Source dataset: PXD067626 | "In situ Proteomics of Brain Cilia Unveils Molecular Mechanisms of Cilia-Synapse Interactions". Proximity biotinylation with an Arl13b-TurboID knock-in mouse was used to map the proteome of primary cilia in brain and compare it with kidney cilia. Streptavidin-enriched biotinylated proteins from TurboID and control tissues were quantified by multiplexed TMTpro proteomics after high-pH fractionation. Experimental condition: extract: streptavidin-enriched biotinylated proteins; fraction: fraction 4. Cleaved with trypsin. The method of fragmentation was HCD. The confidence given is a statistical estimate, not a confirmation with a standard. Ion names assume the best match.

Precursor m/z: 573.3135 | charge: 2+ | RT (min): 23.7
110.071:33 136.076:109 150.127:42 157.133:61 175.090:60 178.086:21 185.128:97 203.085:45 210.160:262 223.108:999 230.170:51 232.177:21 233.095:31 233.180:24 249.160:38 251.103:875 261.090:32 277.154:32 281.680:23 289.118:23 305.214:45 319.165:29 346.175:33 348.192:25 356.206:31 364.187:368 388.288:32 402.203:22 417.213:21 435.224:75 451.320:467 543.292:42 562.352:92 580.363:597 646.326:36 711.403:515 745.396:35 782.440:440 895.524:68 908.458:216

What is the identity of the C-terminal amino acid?
K, that is, lysine.

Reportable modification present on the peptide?
Modified: yes (a TMTpro tag on K7).

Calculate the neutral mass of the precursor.
Using (m/z − 1.00728) × 2, the mass is 1144.612 Da.

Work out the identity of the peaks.
m/z 136.076: Imm-Y
m/z 157.133: a_2
m/z 185.128: b_2
m/z 305.214: intact tag
m/z 417.213: b_4-H2O
m/z 435.224: b_4
m/z 451.320: y_1
m/z 562.352: y_2-H2O
m/z 580.363: y_2
m/z 711.403: y_3

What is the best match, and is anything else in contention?
LASYMEK(tmtpro)
Estimated probability: 95%
Other candidates: -

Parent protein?
Keratin, type I cytoskeletal 9 (Krt9, Q6RHW0), residues 142 to 148 (other genes whose proteins hold it: 4).

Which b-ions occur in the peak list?
b2 and b4.

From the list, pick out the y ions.
y1, y2 and y3.